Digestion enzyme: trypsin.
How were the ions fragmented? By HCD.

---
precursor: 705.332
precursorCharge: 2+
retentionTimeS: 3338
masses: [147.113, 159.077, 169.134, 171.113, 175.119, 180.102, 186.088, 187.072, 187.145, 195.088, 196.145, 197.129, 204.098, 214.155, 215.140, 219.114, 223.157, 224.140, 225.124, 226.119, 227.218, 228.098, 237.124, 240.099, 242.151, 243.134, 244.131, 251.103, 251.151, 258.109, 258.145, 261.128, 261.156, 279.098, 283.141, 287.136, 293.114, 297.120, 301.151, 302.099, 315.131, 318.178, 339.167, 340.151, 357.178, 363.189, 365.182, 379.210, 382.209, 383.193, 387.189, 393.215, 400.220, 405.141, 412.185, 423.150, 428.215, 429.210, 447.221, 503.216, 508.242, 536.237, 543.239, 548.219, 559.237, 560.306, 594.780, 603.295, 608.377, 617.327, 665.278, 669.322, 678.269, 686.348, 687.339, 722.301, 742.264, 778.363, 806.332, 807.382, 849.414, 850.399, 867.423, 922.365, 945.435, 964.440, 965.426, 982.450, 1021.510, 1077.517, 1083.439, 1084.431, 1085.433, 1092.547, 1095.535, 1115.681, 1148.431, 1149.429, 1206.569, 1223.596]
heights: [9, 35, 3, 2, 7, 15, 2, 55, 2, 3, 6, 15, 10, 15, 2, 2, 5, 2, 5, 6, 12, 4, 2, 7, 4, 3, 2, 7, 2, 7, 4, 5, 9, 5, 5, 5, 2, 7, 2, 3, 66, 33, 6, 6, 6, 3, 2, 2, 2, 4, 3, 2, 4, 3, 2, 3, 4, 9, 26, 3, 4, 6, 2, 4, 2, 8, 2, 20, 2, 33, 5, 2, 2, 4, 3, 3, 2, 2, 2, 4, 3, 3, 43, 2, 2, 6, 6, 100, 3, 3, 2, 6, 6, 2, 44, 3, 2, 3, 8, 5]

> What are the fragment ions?
147.113 is y1 +K, 261.156 is y2 +N, 318.178 is y3 +G, 447.221 is y4 +E, 560.306 is y5 +L, 617.327 is y6 +G, 867.423 is y8 +YS, 982.450 is y9 +D, 1095.535 is y10 +I, 1223.596 is y11 +Q, 187.072 is b2 +GE, 315.131 is b3 +Q, 428.215 is b4 +I, 543.239 is b5 +D, 244.131 is y2-NH3, 301.151 is y3-NH3, 429.210 is y4-H2O, 686.348 is y7-H2O, 687.339 is y7-NH3, 849.414 is y8-H2O, 850.399 is y8-NH3, 964.440 is y9-H2O, 965.426 is y9-NH3, 1077.517 is y10-H2O, 1206.569 is y11-NH3, 603.295 is y11-H2O++, 297.120 is b3-H2O, 945.435 is b9-H2O, 159.077 is a2, 287.136 is a3, 400.220 is a4, 171.113 is int(GL), 214.155 is int(QI-CO), 215.140 is int(LE-CO), 225.124 is int(LE-H2O), 240.099 is int(EQ-H2O), 242.151 is int(QI), 243.134 is int(LE), 251.103 is int(YS), 258.109 is int(EQ), 258.145 is int(SGL), 279.098 is int(DY), 357.178 is int(QID), 387.189 is int(SGLE), 423.150 is int(DYSG)

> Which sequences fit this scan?
GEQIDYSGLEGNK
Match probability: 0.99

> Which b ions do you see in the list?
b2, b3, b4 and b5.

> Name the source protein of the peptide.
Inositol monophosphatase 3 (bpnt2, Q2YDR3), residues 303 to 315.